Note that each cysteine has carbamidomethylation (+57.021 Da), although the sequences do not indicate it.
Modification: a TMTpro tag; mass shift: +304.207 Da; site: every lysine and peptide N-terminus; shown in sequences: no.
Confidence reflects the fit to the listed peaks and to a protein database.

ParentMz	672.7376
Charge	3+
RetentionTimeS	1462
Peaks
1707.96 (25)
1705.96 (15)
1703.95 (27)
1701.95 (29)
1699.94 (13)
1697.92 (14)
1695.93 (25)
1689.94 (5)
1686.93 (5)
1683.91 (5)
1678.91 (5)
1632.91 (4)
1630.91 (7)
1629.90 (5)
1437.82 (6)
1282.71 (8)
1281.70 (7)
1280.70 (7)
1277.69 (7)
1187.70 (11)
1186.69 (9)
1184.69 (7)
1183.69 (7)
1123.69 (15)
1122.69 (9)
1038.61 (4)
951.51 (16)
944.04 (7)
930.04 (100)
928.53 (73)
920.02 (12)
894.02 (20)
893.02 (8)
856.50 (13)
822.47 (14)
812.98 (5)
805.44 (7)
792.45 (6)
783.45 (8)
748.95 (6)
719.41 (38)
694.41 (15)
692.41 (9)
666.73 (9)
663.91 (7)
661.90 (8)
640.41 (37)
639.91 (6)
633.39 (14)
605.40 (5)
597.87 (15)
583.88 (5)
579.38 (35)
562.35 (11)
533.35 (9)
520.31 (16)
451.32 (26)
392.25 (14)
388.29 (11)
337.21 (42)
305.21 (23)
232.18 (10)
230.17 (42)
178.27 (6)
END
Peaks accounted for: tag ion at 305.21 | b1 at 392.25 | y1 at 451.32 | b2 at 520.31 | b4^2 at 533.35 | y2-17 at 562.35 | y2 at 579.38 | b5^2 at 597.87 | a3 at 605.40 | b3 at 633.39 | b6^2 at 661.90 | precursor-18^3 at 666.73 | y6^2 at 692.41 | y3 at 694.41 | b7^2 at 719.41 | y7^2 at 748.95 | b8^2 at 783.45 | y4-17 at 805.44 | y8^2 at 812.98 | y4 at 822.47 | y5 at 951.51 | b7 at 1437.82
Peptide: SQLKEQDQK (99%)
PTMs: only the fixed ones
Molecular formula: C69[13C]21H153N17[15N]6O27
Theoretical neutral mass: 2015.1833 Da
Precursor error: +3.8 ppm
Intensity explained: 31%
Bond coverage: 8 of 8
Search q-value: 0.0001
From protein: LIM domain only 7 (Lmo7, A0AAQ4VMW3)
Protein's organism: Mus musculus
Measured neutral mass: 2015.191 Da
Stretches of unproven order: none

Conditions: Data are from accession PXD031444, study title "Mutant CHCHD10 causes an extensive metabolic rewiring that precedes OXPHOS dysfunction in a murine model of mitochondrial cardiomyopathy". The analysed material came from Mus musculus. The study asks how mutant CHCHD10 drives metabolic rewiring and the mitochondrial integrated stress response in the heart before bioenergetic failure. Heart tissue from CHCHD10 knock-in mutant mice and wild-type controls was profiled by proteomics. Experimental condition: material: heart. Proteins were proteolysed with trypsin. Precursors were fragmented using HCD; instrument: Orbitrap Fusion Lumos.